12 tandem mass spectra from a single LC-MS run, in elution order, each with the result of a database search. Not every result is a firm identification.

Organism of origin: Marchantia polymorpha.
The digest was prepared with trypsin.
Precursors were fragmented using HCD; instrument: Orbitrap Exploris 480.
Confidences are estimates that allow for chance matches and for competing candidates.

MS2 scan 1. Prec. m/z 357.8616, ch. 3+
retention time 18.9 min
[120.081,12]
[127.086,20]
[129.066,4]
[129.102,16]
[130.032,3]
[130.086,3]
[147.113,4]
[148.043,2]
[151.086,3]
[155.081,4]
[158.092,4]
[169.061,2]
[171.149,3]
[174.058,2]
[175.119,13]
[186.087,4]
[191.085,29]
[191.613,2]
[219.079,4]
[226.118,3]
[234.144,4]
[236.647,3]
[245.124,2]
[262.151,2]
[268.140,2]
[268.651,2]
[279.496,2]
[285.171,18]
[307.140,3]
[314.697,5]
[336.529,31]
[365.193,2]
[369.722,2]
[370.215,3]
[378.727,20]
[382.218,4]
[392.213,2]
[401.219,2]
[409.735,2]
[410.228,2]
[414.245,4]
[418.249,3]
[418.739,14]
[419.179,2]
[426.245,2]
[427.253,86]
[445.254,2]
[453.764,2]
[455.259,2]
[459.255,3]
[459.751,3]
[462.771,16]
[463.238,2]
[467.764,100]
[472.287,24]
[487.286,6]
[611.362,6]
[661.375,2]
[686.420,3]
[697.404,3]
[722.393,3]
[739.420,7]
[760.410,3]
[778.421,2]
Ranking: {"M(+15.99)APQRPLSR": 0.99}
Mass error: -2.4 ppm
Fragment assignments:
y7(2+) 427.253
precursor-CH4SO(3+) 336.529
a2 191.085
y4 472.287
y6(2+) 378.727
y7(3+) 285.171
y8(2+) 462.771
y7-NH3(2+) 418.739
y1 175.119
y6-NH3 739.420
y5-NH3 611.362
y5(2+) 314.697
b2 219.079
y1-NH3 158.092
int(PQR) 382.218
b2-CH4SO 155.081
y6-NH3(2+) 370.215
y4(2+) 236.647
y7-H2O(2+) 418.249
int(PQ) 226.118
y2 262.151
y4-NH3 455.259
y2-NH3 245.124
y6-H2O(2+) 369.722
y8-H2O(2+) 453.764

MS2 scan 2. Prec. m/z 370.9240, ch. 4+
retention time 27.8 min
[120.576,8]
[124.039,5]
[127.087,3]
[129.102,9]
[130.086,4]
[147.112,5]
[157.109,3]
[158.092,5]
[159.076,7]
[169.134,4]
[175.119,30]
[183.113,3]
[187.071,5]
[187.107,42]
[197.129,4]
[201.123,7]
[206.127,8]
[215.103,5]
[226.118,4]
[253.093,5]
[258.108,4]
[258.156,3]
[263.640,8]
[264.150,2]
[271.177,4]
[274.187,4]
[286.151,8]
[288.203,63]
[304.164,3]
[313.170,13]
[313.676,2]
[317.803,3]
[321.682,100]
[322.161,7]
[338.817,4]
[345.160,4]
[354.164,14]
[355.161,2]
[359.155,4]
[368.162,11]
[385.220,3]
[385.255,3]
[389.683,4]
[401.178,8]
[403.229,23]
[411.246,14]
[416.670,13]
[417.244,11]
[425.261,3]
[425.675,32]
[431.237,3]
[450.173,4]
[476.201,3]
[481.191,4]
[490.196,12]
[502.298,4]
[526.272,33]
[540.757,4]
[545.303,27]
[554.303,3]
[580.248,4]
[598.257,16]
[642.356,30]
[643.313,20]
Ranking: {"REN(-17.03)GTGHDEVDLR": 0.70}
Fragment assignments:
y2 288.203
b8(2+) 425.675
y1 175.119
y3 403.229
b6 598.257
b8-H2O(2+) 416.670
b9(2+) 490.196
b7(2+) 368.162
b2 286.151
y1-NH3 158.092
b9-H2O(2+) 481.191
y4 502.298
b7-H2O(2+) 359.155
y2-NH3 271.177
y10-H2O(2+) 540.757
b6-H2O 580.248
y3-H2O 385.220
y1-H2O 157.109
a2 258.156

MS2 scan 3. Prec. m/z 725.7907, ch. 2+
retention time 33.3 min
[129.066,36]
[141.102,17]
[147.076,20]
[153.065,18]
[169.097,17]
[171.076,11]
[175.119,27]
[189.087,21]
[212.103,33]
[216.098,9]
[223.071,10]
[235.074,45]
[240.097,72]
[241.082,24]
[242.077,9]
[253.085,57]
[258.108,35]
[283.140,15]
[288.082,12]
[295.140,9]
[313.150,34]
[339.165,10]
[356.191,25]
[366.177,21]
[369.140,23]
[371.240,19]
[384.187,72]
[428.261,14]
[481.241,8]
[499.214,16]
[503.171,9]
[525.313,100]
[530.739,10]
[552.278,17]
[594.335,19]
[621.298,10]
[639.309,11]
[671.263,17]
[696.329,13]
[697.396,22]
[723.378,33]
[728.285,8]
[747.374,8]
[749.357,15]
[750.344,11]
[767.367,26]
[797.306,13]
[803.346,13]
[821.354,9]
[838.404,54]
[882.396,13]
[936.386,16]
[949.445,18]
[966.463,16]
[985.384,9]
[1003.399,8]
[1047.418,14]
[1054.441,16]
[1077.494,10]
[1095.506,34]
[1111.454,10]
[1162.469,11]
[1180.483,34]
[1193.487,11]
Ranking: {"EQEQDES(+79.97)PGPVR": 0.90}
Mass error: -7.2 ppm
Fragment assignments:
y5 525.313
b2-H2O 240.097
y8-H3PO4 838.404
b2 258.108
y10-H3PO4 1095.506
y7-H3PO4 723.378
y1 175.119
b2-NH3 241.082
b3-H2O 369.140
y3 371.240
y6-H3PO4 594.335
y9-H3PO4 966.463
y8 936.386
y9-NH3 1047.418
y4 428.261
y7-H2O 803.346
y10 1193.487
y7 821.354

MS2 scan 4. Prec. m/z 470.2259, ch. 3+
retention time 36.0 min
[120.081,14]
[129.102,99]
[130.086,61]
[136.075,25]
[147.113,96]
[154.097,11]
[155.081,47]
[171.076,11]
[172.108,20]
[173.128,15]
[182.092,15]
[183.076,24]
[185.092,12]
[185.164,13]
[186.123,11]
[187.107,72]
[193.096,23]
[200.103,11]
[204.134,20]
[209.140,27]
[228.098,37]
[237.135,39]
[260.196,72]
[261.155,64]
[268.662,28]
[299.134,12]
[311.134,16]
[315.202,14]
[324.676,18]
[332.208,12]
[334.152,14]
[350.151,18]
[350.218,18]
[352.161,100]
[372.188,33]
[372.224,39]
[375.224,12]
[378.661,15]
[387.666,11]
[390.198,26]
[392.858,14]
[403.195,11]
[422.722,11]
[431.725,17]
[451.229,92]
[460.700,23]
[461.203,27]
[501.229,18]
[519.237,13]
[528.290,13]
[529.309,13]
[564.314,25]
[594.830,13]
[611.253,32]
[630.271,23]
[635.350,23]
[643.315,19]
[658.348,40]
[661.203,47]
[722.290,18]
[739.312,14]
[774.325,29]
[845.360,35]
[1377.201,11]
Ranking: no peptide assigned

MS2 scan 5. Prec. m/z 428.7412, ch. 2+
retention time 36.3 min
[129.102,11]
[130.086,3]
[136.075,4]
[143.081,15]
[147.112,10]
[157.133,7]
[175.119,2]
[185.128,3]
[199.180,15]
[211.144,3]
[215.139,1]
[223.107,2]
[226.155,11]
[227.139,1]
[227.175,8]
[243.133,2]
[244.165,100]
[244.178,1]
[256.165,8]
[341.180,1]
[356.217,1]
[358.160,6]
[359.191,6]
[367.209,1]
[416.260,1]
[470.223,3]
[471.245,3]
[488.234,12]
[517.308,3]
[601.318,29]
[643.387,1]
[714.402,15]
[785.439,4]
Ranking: {"AAIIEDPK": 0.99}
Mass error: -2.7 ppm
Fragment assignments:
y2 244.165
y5 601.318
int(II-CO) 199.180
y6 714.402
b2 143.081
y4 488.234
y2-H2O 226.155
y1-H2O 129.102
y1 147.112
b3 256.165
int(II) 227.175
int(AI-CO) 157.133
int(IED) 358.160
y3 359.191
y7 785.439
int(IIED) 471.245
y4-H2O 470.223
int(AI) 185.128
y1-NH3 130.086
int(IE) 243.133
int(IIE) 356.217
int(IE-CO) 215.139
y2-NH3 227.139
y3-H2O 341.180

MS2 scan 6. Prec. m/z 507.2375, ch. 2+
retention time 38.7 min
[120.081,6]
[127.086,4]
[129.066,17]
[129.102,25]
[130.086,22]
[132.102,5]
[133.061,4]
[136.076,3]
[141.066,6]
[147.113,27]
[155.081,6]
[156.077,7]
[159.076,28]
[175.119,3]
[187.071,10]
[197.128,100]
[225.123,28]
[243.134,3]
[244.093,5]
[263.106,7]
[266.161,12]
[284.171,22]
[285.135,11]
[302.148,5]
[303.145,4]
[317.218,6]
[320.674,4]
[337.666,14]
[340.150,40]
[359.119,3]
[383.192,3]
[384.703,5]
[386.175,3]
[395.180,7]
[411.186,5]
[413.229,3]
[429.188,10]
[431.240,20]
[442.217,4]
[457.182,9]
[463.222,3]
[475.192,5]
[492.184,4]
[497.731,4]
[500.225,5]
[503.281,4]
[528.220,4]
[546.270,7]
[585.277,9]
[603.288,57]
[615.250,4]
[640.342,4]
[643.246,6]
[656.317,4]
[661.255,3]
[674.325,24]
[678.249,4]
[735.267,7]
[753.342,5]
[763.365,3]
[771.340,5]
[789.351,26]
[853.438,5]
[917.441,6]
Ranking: {"E(-18.01)IDAGDFHK": 0.60, "EID(-18.01)AGDFHK": 0.30}
Fragment assignments (first sequence):
a2 197.128
y5 603.288
b3 340.150
int(DA-CO) 159.076
b2 225.123
y1 147.113
y7 789.351
y1-H2O 129.102
y6 674.325
y1-NH3 130.086
y2 284.171
y3 431.240
int(AG) 129.066
y6(2+) 337.666
y2-H2O 266.161
int(FH) 285.135
int(DA) 187.071
int(GDFH) 457.182
y5-H2O 585.277
y7(2+) 395.180
y4 546.270
immonium F 120.081
y7-H2O 771.340
y5(2+) 302.148
b4 411.186
int(DAG) 244.093
y6-H2O 656.317
int(DAGD) 359.119
y7-H2O(2+) 386.175
y3-H2O 413.229
a4 383.192

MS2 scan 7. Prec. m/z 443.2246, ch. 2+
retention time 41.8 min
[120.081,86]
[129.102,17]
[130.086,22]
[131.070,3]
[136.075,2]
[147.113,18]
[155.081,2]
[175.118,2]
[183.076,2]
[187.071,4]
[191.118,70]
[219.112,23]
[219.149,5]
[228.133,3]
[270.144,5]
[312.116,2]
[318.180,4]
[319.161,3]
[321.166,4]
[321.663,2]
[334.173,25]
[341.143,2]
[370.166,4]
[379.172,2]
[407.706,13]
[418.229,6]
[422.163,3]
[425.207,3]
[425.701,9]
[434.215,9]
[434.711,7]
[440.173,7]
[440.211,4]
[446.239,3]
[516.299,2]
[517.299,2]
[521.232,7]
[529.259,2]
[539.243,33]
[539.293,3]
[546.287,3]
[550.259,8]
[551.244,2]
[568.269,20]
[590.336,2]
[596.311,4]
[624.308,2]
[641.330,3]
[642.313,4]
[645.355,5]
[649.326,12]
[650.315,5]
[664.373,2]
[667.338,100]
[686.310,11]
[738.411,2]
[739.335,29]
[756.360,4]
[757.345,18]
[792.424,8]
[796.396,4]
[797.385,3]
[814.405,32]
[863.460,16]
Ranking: {"AFVQVGDK plus a sodium ion in place of a proton (+21.982 Da), site not determined": 0.90}
Fragment assignments:
y6 667.338
immonium F 120.081
a2 191.118
y7 814.405
b7 739.335
y6(2+) 334.173
b2 219.112
y1-NH3 130.086
y5 568.269
y1 147.113
y1-H2O 129.102
y7(2+) 407.706
y6-H2O 649.326
precursor-H2O(2+) 434.215
y5-H2O 550.259
precursor-NH3(2+) 434.711
y6-NH3 650.315
y4 440.211
b3 318.180
y7-H2O 796.396
int(VQ) 228.133
y7-NH3 797.385
b4 446.239
int(QVGD(+21.98)) 422.163
y5-NH3 551.244
y3 341.143

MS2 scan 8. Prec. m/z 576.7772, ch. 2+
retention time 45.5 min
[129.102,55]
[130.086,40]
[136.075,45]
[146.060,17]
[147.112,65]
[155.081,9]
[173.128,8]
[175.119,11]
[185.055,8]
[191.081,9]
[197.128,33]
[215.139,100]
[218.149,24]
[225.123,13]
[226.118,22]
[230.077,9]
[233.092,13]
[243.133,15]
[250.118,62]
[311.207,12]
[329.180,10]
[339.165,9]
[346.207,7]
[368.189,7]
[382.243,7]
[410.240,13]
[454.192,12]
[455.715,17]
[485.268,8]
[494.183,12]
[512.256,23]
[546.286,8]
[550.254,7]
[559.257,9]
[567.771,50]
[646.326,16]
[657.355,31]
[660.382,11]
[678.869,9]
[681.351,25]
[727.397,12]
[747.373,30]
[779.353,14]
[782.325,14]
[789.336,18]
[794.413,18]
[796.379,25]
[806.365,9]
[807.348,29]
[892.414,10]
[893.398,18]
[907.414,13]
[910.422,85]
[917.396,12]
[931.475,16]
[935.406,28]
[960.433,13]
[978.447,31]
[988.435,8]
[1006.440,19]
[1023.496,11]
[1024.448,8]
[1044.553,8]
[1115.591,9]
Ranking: {"ELNDIAEQAK + a sodium ion in place of a proton (+21.982 Da) (site open)": 0.90}
Fragment assignments:
a2 215.139
y8 910.422
y1 147.112
y1-H2O 129.102
precursor-H2O(2+) 567.771
y1-NH3 130.086
a9 978.447
b7 807.348
b8 935.406
y7 796.379
y2 218.149
y9(2+) 512.256
b9 1006.440
b7-H2O 789.336
y8-NH3 893.398
y8(2+) 455.715
b2 243.133
y7-NH3 779.353
b2-H2O 225.123
a8 907.414
b4 494.183
b8-H2O 917.396
y9 1023.496
y8-H2O 892.414
a3 329.180
b3-H2O 339.165
y5 546.286
b9-H2O 988.435
y3 346.207

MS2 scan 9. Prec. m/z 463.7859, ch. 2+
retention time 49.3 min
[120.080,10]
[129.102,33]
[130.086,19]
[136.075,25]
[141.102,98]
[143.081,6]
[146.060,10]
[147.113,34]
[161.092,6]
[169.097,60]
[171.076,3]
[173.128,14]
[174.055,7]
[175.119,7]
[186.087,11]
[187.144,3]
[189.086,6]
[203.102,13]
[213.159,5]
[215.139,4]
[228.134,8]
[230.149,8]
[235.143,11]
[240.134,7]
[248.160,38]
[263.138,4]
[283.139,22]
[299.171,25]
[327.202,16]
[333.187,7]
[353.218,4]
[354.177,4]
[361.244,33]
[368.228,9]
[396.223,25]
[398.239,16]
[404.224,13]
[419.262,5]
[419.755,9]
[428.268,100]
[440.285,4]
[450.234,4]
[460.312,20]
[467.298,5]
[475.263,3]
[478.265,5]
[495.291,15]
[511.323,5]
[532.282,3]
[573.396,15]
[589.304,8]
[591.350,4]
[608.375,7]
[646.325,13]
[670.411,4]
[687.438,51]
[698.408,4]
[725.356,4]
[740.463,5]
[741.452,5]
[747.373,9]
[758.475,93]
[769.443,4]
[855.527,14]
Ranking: {"APANLVLTK": 0.99}
Mass error: -2.6 ppm; Source protein: Dolichyl-diphosphooligosaccharide--protein glycosyltransferase subunit 1 (AXG93_4476s1080, A0A176W6K3); Location: 26-34
Fragment assignments:
y8(2+) 428.268
a2 141.102
y7 758.475
b2 169.097
y6 687.438
y2 248.160
y1 147.113
y1-H2O 129.102
y3 361.244
int(PANL) 396.223
int(ANL) 299.171
int(PAN) 283.139
y4 460.312
y1-NH3 130.086
int(NLV) 327.202
int(ANLV) 398.239
int(PANLV) 495.291
y5 573.396
y8 855.527
int(AN) 186.087
y8-NH3(2+) 419.755
int(NL) 228.134
y2-H2O 230.149
b3 240.134
int(PANLVL) 608.375
y7-H2O 740.463
y8-H2O(2+) 419.262
int(LV) 213.159
y7-NH3 741.452
int(NLVL) 440.285
y6-NH3 670.411
int(LT) 215.139
b5-NH3 450.234
b4 354.177
int(LT-CO) 187.144

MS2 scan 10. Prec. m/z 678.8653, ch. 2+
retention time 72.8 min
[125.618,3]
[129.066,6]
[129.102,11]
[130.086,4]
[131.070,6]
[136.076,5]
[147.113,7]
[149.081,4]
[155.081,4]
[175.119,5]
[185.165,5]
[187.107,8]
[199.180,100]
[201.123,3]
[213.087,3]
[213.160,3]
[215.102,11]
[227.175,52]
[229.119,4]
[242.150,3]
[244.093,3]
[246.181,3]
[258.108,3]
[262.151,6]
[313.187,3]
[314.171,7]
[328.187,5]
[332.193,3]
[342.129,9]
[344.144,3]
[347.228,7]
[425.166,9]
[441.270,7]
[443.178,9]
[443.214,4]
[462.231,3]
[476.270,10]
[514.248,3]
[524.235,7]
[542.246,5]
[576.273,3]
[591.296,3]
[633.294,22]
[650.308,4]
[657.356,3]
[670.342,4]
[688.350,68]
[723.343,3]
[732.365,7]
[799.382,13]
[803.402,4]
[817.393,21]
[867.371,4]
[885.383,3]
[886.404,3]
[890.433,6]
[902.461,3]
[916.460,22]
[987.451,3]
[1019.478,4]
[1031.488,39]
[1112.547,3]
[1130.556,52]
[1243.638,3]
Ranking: {"LIVDVEPDETVK": 0.99}
Mass error: -1.7 ppm; Source protein: Band 7 domain-containing protein (AXG93_2931s1000, A0A176VVM3); Location: 139-150
Fragment assignments:
a2 199.180
y6 688.350
y10 1130.556
b2 227.175
y9 1031.488
y8 916.460
y7 817.393
y7-H2O 799.382
y1-H2O 129.102
int(VD) 215.102
y4 476.270
int(PDET) 443.178
int(EPD) 342.129
int(VD-CO) 187.107
int(VDV) 314.171
y1 147.113
b4 441.270
y3 347.228
int(IV-CO) 185.165
int(IVD) 328.187
int(PDETV) 542.246
int(VDVE) 443.214
y1-NH3 130.086
int(VE) 229.119
int(DVE) 344.144
int(TV) 201.123
y10-H2O 1112.547
int(IV) 213.160
y11 1243.638
int(PD) 213.087
y5 591.296
y2 246.181

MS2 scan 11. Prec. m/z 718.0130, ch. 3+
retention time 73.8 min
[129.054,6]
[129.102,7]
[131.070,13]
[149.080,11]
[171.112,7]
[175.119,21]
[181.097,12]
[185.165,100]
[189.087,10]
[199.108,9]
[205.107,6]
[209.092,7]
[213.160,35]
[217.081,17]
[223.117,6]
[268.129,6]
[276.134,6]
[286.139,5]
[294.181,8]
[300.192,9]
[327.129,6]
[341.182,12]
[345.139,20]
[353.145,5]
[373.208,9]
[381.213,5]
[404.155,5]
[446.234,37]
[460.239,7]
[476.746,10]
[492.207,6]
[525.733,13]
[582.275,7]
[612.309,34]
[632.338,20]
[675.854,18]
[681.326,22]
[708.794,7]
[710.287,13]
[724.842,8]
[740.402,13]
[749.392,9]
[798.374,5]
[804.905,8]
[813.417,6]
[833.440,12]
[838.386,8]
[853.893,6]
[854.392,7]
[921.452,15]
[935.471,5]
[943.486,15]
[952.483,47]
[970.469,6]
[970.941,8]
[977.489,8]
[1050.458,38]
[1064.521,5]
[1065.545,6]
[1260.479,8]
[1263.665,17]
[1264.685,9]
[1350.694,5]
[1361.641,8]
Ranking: {"LVSEQFSPTLPDKPS(+79.97)PSSR": 0.95}
Mass error: -3.6 ppm
Fragment assignments:
a2 185.165
y9-H3PO4 952.483
y9 1050.458
y4 446.234
b2 213.160
y6-H3PO4 612.309
y12(2+) 681.326
y1 175.119
int(SEQ) 345.139
y12-H3PO4(2+) 632.338
y13-H3PO4(2+) 675.854
y12-H3PO4 1263.665
int(SE) 217.081
y17-H3PO4(2+) 921.452
y9(2+) 525.733
y7-H3PO4 740.402
y6 710.287
int(PT-H2O) 181.097
int(PDK) 341.182
int(SE-CO) 189.087
y9-H3PO4(2+) 476.746
b3 300.192
int(PT) 199.108
y14-H3PO4(2+) 749.392
y7 838.386
y12 1361.641
y13(2+) 724.842
y10(2+) 582.275
int(PT-CO) 171.112
int(SEQF) 492.207
int(QF) 276.134
int(SPT-H2O) 268.129
y15-H3PO4(2+) 813.417
int(SEQ-H2O) 327.129
y13-H3PO4 1350.694
y14(2+) 798.374
int(SPT) 286.139

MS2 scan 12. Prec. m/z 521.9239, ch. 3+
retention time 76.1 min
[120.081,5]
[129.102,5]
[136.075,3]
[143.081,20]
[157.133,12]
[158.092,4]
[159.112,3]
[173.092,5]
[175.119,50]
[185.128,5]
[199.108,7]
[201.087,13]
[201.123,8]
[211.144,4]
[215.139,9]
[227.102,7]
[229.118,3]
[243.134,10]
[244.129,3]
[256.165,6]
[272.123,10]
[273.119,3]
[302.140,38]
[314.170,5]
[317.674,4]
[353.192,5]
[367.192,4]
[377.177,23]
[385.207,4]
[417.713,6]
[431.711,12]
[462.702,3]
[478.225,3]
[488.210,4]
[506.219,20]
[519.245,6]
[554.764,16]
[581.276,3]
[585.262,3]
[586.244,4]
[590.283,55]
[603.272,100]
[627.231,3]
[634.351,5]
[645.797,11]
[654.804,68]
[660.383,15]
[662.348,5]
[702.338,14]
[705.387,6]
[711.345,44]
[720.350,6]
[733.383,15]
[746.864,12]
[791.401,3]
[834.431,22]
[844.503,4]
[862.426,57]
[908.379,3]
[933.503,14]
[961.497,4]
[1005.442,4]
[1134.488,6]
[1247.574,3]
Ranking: {"AAIEAAIAEVPESDR and a sodium ion in place of a proton (+21.982 Da), position not fixed by the fragments": 0.90}
Source protein: Uncharacterized protein (AXG93_399s1250, A0A176WL04); Location: 859-873
Fragment assignments:
y5 603.272
y12(2+) 654.804
b9 862.426
y11(2+) 590.283
y1 175.119
y13(2+) 711.345
y5(2+) 302.140
y3 377.177
a9 834.431
y4 506.219
b2 143.081
y10(2+) 554.764
a10 933.503
y6 702.338
int(EA) 201.087
int(AI-CO) 157.133
y14(2+) 746.864
y12-H2O(2+) 645.797
int(EAA) 272.123
int(IE) 243.134
int(IE-CO) 215.139
int(PE) 227.102
int(PE-CO) 199.108
b3 256.165
y9(2+) 519.245
int(AI) 185.128
int(AIE) 314.170
int(EA-CO) 173.092
y5-NH3 586.244
b4 385.207
b10 961.497
y4-H2O 488.210
y1-NH3 158.092
y5-H2O 585.262
y8(2+) 462.702
y11-H2O(2+) 581.276
y2-NH3 273.119